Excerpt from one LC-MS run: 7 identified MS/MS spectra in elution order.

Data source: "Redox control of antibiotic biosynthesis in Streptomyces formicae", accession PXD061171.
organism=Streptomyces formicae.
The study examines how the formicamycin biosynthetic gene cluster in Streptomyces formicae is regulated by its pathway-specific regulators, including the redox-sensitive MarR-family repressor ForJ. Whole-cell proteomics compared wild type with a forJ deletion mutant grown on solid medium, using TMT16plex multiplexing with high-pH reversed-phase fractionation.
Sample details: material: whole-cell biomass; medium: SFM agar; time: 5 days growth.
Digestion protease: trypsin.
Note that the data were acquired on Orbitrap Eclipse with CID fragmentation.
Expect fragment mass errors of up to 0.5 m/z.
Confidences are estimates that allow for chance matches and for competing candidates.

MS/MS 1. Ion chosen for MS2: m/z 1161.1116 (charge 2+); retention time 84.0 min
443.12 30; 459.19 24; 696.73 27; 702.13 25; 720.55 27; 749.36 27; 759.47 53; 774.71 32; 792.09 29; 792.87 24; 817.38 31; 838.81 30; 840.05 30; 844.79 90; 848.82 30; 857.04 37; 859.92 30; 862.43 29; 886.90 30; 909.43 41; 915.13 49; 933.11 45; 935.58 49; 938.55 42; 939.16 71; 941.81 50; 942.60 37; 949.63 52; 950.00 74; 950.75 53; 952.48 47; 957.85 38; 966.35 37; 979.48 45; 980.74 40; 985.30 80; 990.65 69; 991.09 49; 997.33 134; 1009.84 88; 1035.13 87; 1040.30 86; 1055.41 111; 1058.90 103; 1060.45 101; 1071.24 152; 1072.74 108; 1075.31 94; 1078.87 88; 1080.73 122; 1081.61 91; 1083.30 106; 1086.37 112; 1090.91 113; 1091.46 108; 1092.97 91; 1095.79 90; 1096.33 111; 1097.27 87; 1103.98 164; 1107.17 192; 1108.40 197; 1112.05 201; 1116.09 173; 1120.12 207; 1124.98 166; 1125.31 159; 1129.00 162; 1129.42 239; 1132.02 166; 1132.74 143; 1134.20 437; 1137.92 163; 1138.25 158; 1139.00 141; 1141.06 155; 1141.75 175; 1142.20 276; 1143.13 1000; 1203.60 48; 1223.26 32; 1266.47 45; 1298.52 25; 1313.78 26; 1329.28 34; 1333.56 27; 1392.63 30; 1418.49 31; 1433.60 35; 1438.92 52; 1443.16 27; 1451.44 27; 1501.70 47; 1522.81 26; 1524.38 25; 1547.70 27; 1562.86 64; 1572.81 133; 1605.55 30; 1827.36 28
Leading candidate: (tmtpro)-ESIDAGLQTDIDTGLAIER
Confidence: 0.90
Competing matches: none
Mods: a TMTpro tag on the N-terminus; Error: +0.2 ppm; Intensity explained: 6%
Ion assignments:
y(7)+: 759.47
y(11)+: 1203.60
y(14)+: 1501.70
y(15)+: 1572.81
y(16)++: 844.79
b(4)+: 749.36
b(7)+: 990.65
b(12)+: 1562.86
y(12)-H2O+: 1313.78

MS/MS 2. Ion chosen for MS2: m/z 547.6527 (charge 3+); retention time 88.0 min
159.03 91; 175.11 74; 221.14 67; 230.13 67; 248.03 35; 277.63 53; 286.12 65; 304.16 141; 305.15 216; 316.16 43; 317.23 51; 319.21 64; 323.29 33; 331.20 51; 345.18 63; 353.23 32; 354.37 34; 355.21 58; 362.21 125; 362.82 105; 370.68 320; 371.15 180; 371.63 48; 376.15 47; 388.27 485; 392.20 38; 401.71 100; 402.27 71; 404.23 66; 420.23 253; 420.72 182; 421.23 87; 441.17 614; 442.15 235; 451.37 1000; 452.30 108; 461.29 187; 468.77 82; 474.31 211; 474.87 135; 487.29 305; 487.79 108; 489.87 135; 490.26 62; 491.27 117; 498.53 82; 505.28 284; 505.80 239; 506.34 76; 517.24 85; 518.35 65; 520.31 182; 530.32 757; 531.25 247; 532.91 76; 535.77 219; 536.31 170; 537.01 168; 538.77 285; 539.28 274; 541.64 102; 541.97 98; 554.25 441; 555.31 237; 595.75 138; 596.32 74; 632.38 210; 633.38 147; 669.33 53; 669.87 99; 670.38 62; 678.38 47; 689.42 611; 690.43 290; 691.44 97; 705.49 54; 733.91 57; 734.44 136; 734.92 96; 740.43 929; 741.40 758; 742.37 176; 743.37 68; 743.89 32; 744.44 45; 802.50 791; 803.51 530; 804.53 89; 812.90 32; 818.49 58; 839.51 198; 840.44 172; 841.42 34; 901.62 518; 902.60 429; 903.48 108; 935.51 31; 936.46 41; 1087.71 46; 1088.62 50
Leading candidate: (tmtpro)-VIDGLVWLHER
Confidence: 0.99
Competing matches: none
Mods: a TMTpro tag on the N-terminus; Error: -0.5 ppm; Intensity explained: 47%
Ion assignments:
y(1)+: 175.11
y(2)+: 304.16
y(3)+: 441.17
y(3)++: 221.14
y(4)+: 554.25
y(4)++: 277.63
y(5)+: 740.43
y(5)++: 370.68
y(6)+: 839.51
y(6)++: 420.23
y(8)++: 505.28
b(1)+: 404.23
b(2)+: 517.24
b(3)+: 632.38
b(4)+: 689.42
b(5)+: 802.50
b(5)++: 401.71
b(6)+: 901.62
b(6)++: 451.37
b(7)+: 1087.71
b(9)++: 669.87
b(10)++: 733.91
y(2)-H2O+: 286.12
y(4)-H2O+: 536.31
y(7)-NH3+: 935.51
p-H2O+++: 541.64
Imm-W: 159.03
y(3)+ isotope: 442.15
b(4)+ isotope: 690.43
b(5)+ isotope: 803.51

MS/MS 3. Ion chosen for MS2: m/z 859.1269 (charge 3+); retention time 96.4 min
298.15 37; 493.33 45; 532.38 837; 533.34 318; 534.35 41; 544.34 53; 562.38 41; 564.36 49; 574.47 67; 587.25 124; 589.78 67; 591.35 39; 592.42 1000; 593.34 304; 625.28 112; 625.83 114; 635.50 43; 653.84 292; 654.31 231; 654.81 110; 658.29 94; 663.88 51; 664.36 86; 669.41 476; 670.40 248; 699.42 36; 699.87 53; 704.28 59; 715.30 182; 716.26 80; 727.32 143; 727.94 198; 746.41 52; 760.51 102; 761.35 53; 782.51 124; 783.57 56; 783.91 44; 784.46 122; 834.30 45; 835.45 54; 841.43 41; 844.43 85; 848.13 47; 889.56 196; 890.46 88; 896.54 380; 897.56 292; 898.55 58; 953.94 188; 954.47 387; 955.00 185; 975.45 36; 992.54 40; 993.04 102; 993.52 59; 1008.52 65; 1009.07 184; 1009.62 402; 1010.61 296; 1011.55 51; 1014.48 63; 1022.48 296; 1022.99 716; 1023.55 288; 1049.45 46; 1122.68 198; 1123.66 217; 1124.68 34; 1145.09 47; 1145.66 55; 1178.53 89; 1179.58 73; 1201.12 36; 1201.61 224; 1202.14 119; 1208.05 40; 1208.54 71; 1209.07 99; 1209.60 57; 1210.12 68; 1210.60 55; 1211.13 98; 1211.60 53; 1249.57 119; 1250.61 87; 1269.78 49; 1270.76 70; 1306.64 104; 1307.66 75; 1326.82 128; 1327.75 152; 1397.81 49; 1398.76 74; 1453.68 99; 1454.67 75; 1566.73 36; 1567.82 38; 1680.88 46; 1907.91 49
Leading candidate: (tmtpro)-STVPAEC(cam)EAGFLINLHPFLR
Confidence: 0.99
Competing matches: none
Mods: a TMTpro tag on the N-terminus and carbamidomethylation on C7; Error: -0.0 ppm; Intensity explained: 62%
Ion assignments:
y(4)+: 532.38
y(5)+: 669.41
y(6)+: 782.51
y(7)+: 896.54
y(8)+: 1009.62
y(9)+: 1122.68
y(10)+: 1269.78
y(10)++: 635.50
y(11)+: 1326.82
y(11)++: 664.36
y(12)+: 1397.81
y(12)++: 699.42
y(14)++: 844.43
b(2)+: 493.33
b(3)+: 592.42
b(5)+: 760.51
b(6)+: 889.56
b(7)+: 1049.45
b(8)+: 1178.53
b(9)+: 1249.57
b(9)++: 625.28
b(10)+: 1306.64
b(10)++: 653.84
b(11)+: 1453.68
b(11)++: 727.32
b(12)+: 1566.73
b(12)++: 783.91
b(15)++: 954.47
b(16)++: 1022.99
b(19)++: 1201.61
b(3)-H2O+: 574.47
a(3)+: 564.36
y(4)+ isotope: 533.34
b(3)+ isotope: 593.34
y(5)+ isotope: 670.40
b(5)+ isotope: 761.35
y(6)+ isotope: 783.57
b(6)+ isotope: 890.46
y(8)+ isotope: 1010.61
b(8)+ isotope: 1179.58
b(9)+ isotope: 1250.61
b(10)+ isotope: 1307.66
b(11)+ isotope: 1454.67
b(12)+ isotope: 1567.82

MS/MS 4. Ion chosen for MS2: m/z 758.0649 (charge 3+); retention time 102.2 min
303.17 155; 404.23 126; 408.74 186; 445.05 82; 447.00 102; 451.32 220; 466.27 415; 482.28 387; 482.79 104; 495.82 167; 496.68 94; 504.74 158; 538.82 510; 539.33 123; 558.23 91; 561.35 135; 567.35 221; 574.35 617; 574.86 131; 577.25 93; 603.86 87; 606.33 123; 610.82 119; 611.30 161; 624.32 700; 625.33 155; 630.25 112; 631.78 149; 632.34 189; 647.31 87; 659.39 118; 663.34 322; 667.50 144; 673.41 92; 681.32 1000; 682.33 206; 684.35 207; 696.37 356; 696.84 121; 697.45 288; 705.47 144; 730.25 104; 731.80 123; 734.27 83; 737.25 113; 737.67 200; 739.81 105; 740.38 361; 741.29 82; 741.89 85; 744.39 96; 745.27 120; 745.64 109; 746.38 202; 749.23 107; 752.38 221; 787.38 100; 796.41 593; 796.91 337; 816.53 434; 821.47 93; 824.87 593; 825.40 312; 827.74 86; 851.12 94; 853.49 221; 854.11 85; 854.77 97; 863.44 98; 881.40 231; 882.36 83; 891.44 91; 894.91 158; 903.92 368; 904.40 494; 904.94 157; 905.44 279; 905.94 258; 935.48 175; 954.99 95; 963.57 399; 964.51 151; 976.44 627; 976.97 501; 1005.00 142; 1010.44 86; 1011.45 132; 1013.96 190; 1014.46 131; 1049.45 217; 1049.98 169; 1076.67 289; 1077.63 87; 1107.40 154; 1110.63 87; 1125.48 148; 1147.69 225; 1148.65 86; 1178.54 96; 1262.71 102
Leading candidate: (tmtpro)-DIVLAFLADEEAGGTYGAR
Confidence: 0.99
Competing matches: none
Mods: a TMTpro tag on the N-terminus; Error: +0.9 ppm; Intensity explained: 43%
Ion assignments:
y(3)+: 303.17
y(4)+: 466.27
y(5)+: 567.35
y(6)+: 624.32
y(7)+: 681.32
y(8)+: 752.38
y(9)+: 881.40
y(10)+: 1010.44
y(11)+: 1125.48
b(3)+: 632.34
b(5)+: 816.53
b(6)+: 963.57
b(7)+: 1076.67
b(8)+: 1147.69
b(9)+: 1262.71
b(10)++: 696.37
b(12)++: 796.41
b(13)++: 824.87
b(14)++: 853.49
b(15)++: 904.40
y(6)-H2O+: 606.33
y(7)-H2O+: 663.34
b(16)-H2O++: 976.44
y(6)+ isotope: 625.33
y(7)+ isotope: 682.33
y(9)+ isotope: 882.36
b(6)+ isotope: 964.51
b(7)+ isotope: 1077.63
b(8)+ isotope: 1148.65

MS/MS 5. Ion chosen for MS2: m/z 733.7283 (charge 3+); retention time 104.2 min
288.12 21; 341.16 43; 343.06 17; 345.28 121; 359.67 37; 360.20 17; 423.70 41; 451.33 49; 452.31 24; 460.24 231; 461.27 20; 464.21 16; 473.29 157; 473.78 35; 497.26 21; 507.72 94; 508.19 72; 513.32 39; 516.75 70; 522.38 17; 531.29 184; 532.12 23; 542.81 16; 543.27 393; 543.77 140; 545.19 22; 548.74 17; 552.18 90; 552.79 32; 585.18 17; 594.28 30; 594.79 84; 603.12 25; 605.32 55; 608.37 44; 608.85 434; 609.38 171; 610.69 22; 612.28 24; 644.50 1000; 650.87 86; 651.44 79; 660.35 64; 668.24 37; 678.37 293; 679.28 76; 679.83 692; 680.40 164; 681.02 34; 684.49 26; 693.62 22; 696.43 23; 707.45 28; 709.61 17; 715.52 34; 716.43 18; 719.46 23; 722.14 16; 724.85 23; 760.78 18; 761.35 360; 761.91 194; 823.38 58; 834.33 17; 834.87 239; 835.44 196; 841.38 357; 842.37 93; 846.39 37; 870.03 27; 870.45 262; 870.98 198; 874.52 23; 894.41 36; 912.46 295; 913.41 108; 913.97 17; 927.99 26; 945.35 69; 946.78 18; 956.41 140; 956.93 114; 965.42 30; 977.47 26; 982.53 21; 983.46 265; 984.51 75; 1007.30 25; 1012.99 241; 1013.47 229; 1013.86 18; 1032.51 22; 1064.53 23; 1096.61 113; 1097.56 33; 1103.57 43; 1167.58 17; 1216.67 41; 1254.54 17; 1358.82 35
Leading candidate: (tmtpro)-ADGGLQVSAIAAYFADGLR
Confidence: 0.99
Competing matches: none
Mods: a TMTpro tag on the N-terminus; Error: -1.2 ppm; Intensity explained: 69%
Ion assignments:
y(2)+: 288.12
y(3)+: 345.28
y(4)+: 460.24
y(5)+: 531.29
y(6)+: 678.37
y(7)+: 841.38
y(8)+: 912.46
y(9)+: 983.46
y(10)+: 1096.61
y(11)+: 1167.58
b(4)+: 605.32
b(6)+: 846.39
b(8)+: 1032.51
b(9)+: 1103.57
b(9)++: 552.18
b(10)+: 1216.67
b(10)++: 608.85
b(11)++: 644.50
b(12)+: 1358.82
b(12)++: 679.83
b(13)++: 761.35
b(14)++: 834.87
b(15)++: 870.45
b(16)++: 927.99
b(17)++: 956.41
b(18)++: 1012.99
y(5)-H2O+: 513.32
y(6)-H2O+: 660.35
y(7)-H2O+: 823.38
y(8)-H2O+: 894.41
b(2)-H2O+: 473.29
b(9)-H2O++: 543.27
y(4)+ isotope: 461.27
y(5)+ isotope: 532.12
y(6)+ isotope: 679.28
y(7)+ isotope: 842.37
y(8)+ isotope: 913.41
y(9)+ isotope: 984.51
y(10)+ isotope: 1097.56

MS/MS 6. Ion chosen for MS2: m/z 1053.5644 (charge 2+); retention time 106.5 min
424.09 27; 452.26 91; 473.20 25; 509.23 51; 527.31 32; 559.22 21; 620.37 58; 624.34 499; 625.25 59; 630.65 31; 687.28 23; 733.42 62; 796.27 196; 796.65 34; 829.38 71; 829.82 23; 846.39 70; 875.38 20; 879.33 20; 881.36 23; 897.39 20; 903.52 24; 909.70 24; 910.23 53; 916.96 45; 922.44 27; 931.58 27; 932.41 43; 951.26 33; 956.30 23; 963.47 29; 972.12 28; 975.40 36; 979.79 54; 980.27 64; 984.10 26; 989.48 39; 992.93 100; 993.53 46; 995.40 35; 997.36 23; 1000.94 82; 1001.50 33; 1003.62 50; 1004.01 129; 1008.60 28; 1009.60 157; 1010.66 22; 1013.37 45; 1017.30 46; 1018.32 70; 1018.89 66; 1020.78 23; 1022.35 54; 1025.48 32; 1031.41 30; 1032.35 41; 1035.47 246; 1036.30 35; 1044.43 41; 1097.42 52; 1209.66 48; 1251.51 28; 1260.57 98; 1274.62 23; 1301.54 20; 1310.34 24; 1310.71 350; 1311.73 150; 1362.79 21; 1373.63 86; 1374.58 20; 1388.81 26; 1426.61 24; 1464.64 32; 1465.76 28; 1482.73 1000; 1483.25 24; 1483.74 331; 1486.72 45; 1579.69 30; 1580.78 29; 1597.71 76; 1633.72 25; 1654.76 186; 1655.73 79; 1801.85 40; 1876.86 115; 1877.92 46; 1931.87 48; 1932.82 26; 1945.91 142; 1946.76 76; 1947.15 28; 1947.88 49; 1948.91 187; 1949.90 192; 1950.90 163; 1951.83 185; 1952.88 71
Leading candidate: (tmtpro)-FGDGDTSLYLLFQAVR
Confidence: 0.99
Competing matches: none
Mods: a TMTpro tag on the N-terminus; Error: +1.2 ppm; Intensity explained: 48%
Ion assignments:
y(4)+: 473.20
y(5)+: 620.37
y(6)+: 733.42
y(7)+: 846.39
y(8)+: 1009.60
y(10)+: 1209.66
y(11)+: 1310.71
y(13)+: 1482.73
y(14)+: 1597.71
y(15)+: 1654.76
b(1)+: 452.26
b(2)+: 509.23
b(3)+: 624.34
b(5)+: 796.27
b(6)+: 897.39
b(8)+: 1097.42
b(9)+: 1260.57
b(10)+: 1373.63
b(11)+: 1486.72
b(12)+: 1633.72
b(15)+: 1931.87
y(7)-NH3+: 829.38
y(14)-H2O+: 1579.69
b(6)-H2O+: 879.33
b(3)+ isotope: 625.25
y(8)+ isotope: 1010.66
y(11)+ isotope: 1311.73
b(10)+ isotope: 1374.58
y(15)+ isotope: 1655.73
b(15)+ isotope: 1932.82

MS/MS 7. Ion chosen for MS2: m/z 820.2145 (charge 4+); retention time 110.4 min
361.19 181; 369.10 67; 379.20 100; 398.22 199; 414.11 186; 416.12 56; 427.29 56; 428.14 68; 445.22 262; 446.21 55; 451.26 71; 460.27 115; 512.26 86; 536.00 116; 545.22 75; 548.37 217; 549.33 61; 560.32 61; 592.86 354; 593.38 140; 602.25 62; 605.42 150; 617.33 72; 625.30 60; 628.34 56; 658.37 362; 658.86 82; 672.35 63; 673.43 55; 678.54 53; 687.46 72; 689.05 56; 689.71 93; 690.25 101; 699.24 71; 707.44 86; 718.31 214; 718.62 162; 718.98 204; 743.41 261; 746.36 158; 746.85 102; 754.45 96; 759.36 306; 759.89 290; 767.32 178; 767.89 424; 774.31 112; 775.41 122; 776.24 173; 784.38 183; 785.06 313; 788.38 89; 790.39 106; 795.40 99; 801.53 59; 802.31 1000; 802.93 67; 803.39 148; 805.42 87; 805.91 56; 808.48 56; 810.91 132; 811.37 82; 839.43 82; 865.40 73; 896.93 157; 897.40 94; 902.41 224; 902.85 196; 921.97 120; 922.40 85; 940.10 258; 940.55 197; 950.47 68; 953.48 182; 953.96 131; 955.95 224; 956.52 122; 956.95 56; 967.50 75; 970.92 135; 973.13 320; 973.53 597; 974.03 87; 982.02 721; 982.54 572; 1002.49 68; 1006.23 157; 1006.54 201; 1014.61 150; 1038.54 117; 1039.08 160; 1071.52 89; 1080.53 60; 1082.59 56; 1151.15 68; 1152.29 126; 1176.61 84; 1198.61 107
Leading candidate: (tmtpro)-DLQDIISILGIDELGEEDK(tmtpro)LVVSR
Confidence: 0.99
Competing matches: none
Mods: a TMTpro tag on the N-terminus and a TMTpro tag on K19; Error: -0.8 ppm; Intensity explained: 15%
Ion assignments:
y(3)+: 361.19
y(4)+: 460.27
y(10)++: 718.62
y(12)++: 839.43
y(13)++: 896.93
y(15)++: 982.02
y(16)++: 1038.54
b(6)+: 1002.49
b(9)++: 658.37
b(14)++: 921.97
b(4)-NH3+ or y(18)+++: 759.36